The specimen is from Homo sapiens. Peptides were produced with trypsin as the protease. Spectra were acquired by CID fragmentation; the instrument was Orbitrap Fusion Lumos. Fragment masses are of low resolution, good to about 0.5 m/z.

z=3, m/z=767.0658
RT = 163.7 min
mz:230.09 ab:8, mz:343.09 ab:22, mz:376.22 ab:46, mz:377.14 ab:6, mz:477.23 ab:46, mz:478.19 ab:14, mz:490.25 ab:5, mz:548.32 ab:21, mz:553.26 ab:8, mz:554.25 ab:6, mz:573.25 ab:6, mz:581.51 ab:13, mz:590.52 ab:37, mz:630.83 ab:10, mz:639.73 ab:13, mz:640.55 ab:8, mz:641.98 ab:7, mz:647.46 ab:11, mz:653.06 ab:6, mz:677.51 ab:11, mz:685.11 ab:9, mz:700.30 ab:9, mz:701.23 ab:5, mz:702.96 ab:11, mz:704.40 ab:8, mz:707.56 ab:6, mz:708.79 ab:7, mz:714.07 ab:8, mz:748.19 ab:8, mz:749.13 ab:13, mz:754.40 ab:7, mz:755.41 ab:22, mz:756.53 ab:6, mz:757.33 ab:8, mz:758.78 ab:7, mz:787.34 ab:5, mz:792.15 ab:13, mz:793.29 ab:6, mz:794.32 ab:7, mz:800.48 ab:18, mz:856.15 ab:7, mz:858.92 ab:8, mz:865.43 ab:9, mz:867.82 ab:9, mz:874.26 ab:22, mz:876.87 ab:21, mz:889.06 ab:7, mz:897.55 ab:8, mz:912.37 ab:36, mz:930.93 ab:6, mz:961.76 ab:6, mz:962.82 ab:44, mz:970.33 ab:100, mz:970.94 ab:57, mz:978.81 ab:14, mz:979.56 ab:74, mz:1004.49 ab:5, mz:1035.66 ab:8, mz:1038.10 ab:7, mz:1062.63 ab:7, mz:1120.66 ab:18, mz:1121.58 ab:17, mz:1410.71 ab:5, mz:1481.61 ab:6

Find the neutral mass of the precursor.
Neutral mass: 2298.176 Da; formula: (m/z − 1.00728) × 3.

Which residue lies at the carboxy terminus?
Lysine, i.e. K.

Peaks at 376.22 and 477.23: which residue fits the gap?
The gap equals 101.01 and corresponds to threonine (T), which has a residue mass of 101.05.

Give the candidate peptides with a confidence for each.
SAALPIFSSFVSNWDEATK[TMT6plex] (99%)

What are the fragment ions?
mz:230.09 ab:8 b3, mz:343.09 ab:22 b4, mz:376.22 ab:46 y1, mz:377.14 ab:6 y1 iso1, mz:477.23 ab:46 y2, mz:478.19 ab:14 y2 iso1, mz:490.25 ab:5 none, mz:548.32 ab:21 y3, mz:553.26 ab:8 b6, mz:554.25 ab:6 none, mz:573.25 ab:6 none, mz:581.51 ab:13 none, mz:590.52 ab:37 y8(2+), mz:630.83 ab:10 y9-H2O(2+), mz:639.73 ab:13 y9(2+), mz:640.55 ab:8 none, mz:641.98 ab:7 none, mz:647.46 ab:11 none, mz:653.06 ab:6 none, mz:677.51 ab:11 y4, mz:685.11 ab:9 none, mz:700.30 ab:9 b7, mz:701.23 ab:5 none, mz:702.96 ab:11 none, mz:704.40 ab:8 y10-H2O(2+), mz:707.56 ab:6 none, mz:708.79 ab:7 none, mz:714.07 ab:8 none, mz:748.19 ab:8 none, mz:749.13 ab:13 none, mz:754.40 ab:7 b14(2+), mz:755.41 ab:22 none, mz:756.53 ab:6 none, mz:757.33 ab:8 none, mz:758.78 ab:7 none, mz:787.34 ab:5 b8, mz:792.15 ab:13 y5 or y12-NH3(2+), mz:793.29 ab:6 none, mz:794.32 ab:7 none, mz:800.48 ab:18 y12(2+), mz:856.15 ab:7 none, mz:858.92 ab:8 none, mz:865.43 ab:9 y13-NH3(2+) or y13-H2O(2+), mz:867.82 ab:9 b16-H2O(2+) or b16-NH3(2+), mz:874.26 ab:22 y13(2+) or b9, mz:876.87 ab:21 b16(2+), mz:889.06 ab:7 none, mz:897.55 ab:8 none, mz:912.37 ab:36 b17(2+), mz:930.93 ab:6 none, mz:961.76 ab:6 none, mz:962.82 ab:44 b18(2+), mz:970.33 ab:100 none, mz:970.94 ab:57 none, mz:978.81 ab:14 y15(2+), mz:979.56 ab:74 none, mz:1004.49 ab:5 none, mz:1035.66 ab:8 y16(2+), mz:1038.10 ab:7 none, mz:1062.63 ab:7 none, mz:1120.66 ab:18 b11, mz:1121.58 ab:17 none, mz:1410.71 ab:5 none, mz:1481.61 ab:6 none

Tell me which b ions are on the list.
b3, b4, b6, b7, b8, b11, b14, b16, b17 and b18.

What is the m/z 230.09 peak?
The ion observed at m/z 230.09 is b3. It represents the first 3 residues (SAA), charge 1+.

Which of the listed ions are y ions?
y1, y2, y3, y4, y8, y9, y12, y15 and y16.

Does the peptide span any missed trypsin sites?
No missed cleavages.